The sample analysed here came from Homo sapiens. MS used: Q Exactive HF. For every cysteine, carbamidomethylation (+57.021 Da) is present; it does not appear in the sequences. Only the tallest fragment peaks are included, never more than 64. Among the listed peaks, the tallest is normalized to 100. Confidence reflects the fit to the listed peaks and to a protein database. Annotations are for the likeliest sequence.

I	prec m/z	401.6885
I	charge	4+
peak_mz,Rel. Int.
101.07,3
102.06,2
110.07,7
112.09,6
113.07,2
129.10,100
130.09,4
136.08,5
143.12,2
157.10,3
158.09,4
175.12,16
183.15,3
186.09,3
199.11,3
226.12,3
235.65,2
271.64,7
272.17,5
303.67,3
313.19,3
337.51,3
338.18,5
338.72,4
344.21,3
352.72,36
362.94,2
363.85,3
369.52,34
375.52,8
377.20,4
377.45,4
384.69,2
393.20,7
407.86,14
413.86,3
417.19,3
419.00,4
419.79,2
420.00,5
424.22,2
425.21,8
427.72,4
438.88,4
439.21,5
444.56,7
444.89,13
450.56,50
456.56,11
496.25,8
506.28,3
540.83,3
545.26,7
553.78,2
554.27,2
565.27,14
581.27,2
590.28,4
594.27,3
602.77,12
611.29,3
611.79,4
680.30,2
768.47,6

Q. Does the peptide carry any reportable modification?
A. The answer is yes: phosphorylation on S10.

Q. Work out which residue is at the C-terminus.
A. It is arginine (R).

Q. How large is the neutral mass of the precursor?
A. 1602.725 Da, the result of (m/z minus 1.00728) times 4.

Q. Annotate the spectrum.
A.
129.10,a2
175.12,y1
565.27,y5-H3PO4
496.25,y4
425.21,y3
112.09,imm R-NH3
338.18,y2
136.08,imm Y
377.20,prec-H3PO4++++
158.09,y1-NH3
377.45,prec-H3PO4++++ 13C
157.10,b2
611.29,y11-H3PO4++
680.30,y6-H3PO4
554.27,y10-H3PO4++ 13C
553.78,y10-H3PO4++

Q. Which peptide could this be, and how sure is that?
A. GVKDGGRRDS[Phospho]ASYR
Reliability: 98%

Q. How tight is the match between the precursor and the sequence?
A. With a calculated m/z of 401.6889, the error comes to -0.9 ppm.

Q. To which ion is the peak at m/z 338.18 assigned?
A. At m/z 338.18: y2, corresponding to the last 2 residues (YR), charge 1+.

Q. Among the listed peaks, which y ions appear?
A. y1, y2, y3 and y4.